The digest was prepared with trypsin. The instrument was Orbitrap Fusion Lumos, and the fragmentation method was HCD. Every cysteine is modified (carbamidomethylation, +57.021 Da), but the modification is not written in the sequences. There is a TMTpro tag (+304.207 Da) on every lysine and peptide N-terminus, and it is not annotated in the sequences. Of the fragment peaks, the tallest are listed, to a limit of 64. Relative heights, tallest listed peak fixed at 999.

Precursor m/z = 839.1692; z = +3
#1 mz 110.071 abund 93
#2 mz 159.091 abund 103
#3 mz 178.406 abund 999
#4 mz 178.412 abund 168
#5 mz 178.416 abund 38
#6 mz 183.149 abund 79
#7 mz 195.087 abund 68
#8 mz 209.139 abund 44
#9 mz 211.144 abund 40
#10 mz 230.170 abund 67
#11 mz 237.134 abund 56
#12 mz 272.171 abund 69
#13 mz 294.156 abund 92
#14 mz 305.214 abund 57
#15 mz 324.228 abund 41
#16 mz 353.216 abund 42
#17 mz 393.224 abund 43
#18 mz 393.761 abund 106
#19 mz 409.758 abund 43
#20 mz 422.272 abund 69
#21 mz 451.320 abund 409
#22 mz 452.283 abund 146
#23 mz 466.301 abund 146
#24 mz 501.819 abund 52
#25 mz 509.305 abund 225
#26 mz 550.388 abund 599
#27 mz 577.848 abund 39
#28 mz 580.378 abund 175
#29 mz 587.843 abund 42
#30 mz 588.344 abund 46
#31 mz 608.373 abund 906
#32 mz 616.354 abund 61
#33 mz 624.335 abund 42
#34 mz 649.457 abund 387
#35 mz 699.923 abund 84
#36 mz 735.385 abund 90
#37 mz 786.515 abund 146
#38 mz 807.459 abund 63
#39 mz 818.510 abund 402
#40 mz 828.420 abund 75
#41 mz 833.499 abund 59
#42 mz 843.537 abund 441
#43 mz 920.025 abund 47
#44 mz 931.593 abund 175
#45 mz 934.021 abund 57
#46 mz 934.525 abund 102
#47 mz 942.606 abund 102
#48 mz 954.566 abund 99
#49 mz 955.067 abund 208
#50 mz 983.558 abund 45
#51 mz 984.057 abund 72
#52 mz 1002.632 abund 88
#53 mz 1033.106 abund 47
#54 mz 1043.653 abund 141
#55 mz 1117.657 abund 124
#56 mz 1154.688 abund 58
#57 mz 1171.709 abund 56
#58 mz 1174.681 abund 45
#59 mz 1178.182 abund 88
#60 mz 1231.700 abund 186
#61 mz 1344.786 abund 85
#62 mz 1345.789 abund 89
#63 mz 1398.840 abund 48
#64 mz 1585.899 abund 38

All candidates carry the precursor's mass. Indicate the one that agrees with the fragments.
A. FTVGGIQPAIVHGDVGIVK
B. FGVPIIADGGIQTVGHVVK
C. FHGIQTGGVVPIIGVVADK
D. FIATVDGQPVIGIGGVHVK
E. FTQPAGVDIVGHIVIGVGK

Candidate B, FGVPIIADGGIQTVGHVVK.

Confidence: 99%
Ions assigned:
mz,ion
110.071,imm H
183.149,int. PI-CO
195.087,int. GH
209.139,int. HV-CO
211.144,int. PI
237.134,int. HV
294.156,int. VGH
305.214,tag ion
324.228,int. PII
393.224,int. VGHV
393.761,y(4) 2+
422.272,y(5) 2+
451.320,y(1)
452.283,b(1)
509.305,b(2)
550.388,y(2)
577.848,y(8)-NH3 2+
580.378,a(3)
608.373,b(3)
649.457,y(3)
699.923,y(11) 2+
786.515,y(4)
818.510,b(5)
833.499,p-NH3 3+
843.537,y(5)
931.593,b(6)
934.021,b(16) 2+
934.525,b(16) 2+ iso1
942.606,y(6)
954.566,y(16) 2+
955.067,y(16) 2+ iso1
983.558,b(17) 2+
984.057,b(17) 2+ iso1
1002.632,b(7)
1043.653,y(7)
1117.657,b(8)
1154.688,y(8)-NH3
1171.709,y(8)
1174.681,b(9)
1231.700,b(10)
1344.786,b(11)
1345.789,b(11) iso1
1398.840,y(11)